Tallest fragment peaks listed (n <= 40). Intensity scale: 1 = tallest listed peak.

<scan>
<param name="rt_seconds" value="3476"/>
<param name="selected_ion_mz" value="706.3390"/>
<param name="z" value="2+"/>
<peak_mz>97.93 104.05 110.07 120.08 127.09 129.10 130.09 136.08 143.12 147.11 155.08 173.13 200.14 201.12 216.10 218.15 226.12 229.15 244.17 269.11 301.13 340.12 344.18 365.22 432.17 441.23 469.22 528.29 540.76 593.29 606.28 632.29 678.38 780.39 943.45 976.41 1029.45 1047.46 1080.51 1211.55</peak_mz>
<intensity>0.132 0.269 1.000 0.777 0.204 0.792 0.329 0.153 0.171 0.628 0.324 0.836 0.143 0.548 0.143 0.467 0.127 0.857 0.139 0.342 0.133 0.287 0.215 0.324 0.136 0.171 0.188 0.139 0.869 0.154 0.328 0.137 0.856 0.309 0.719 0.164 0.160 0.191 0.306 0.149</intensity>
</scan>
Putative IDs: {"SIMHYENTAFAK": "99%"}
PTMs: none; Chemical formula: C63H94N16O19S; Calculated monoisotopic mass: 1410.6602 Da; Error: +2.3 ppm; Matched intensity: 75%; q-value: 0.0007; Source protein: Metalloendopeptidase (NEMVEDRAFT_v1g98917, A7RZN5); Species: Nematostella vectensis; Stretches of unproven order: S1-I2, E6-T8
Peak identities:
147.11  y1
218.15  y2
365.22  y3
780.39  y7
943.45  y8
1080.51  y9
540.76  y9++
1211.55  y10
606.28  y10++
201.12  b2
469.22  b4
632.29  b5
976.41  b8
1047.46  b9
129.10  y1-H2O
130.09  y1-NH3
200.14  y2-H2O
1029.45  b9-H2O
173.13  a2
441.23  a4
216.10  internal NT
269.11  internal MH
301.13  internal HY
432.17  internal MHY
104.05  imm(M)
110.07  imm(H)
120.08  imm(F)
136.08  imm(Y)

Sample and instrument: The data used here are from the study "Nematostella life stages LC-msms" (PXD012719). Source organism: Nematostella vectensis. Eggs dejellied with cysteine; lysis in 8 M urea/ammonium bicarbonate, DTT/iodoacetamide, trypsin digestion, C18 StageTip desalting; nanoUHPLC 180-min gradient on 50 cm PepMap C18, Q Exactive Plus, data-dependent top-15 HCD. Protein cleavage by trypsin. Fragmentation type: HCD.